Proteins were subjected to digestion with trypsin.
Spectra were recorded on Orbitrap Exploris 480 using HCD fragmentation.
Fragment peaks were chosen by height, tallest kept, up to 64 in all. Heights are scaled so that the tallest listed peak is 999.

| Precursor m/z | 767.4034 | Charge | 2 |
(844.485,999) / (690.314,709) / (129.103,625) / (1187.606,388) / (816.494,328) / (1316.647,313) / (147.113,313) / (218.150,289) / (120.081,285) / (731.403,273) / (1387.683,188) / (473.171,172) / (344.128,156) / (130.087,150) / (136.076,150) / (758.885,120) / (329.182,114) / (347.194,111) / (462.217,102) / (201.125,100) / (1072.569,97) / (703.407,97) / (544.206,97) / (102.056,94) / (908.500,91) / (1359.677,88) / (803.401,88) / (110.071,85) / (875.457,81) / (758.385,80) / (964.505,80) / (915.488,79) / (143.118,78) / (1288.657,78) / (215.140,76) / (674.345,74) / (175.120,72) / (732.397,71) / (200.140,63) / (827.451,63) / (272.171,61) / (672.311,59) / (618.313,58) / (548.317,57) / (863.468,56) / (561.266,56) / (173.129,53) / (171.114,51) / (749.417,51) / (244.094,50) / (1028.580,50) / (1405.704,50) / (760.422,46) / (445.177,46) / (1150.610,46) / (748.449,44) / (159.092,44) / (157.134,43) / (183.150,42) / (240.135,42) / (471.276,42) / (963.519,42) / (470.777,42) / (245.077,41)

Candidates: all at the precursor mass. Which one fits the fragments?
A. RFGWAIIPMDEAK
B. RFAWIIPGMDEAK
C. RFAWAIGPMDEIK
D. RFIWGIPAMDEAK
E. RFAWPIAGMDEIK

Answer: A

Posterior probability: 0.99
Identified fragments:
102.056: E immonium
120.081: F immonium
129.103: y1-H2O+
130.087: y1-NH3+
147.113: y1+
159.092: W immonium
200.140: y2-H2O+
201.125: y2-NH3+
218.150: y2+
245.077: DE internal
329.182: y3-H2O+
344.128: PMD internal
347.194: y3+
462.217: y4+
471.276: b8++
473.171: PMDE internal
544.206: PMDEA internal
618.313: b5+
672.311: y6-H2O+
690.314: y6+
703.407: a6+
731.403: b6+
758.385: precursor-H2O++
758.885: precursor-NH3++
803.401: y7+
816.494: a7+
827.451: b7-NH3+
844.485: b7+
1072.569: b9+
1187.606: b10+
1288.657: a11+
1316.647: b11+
1359.677: y12-H2O+
1387.683: b12+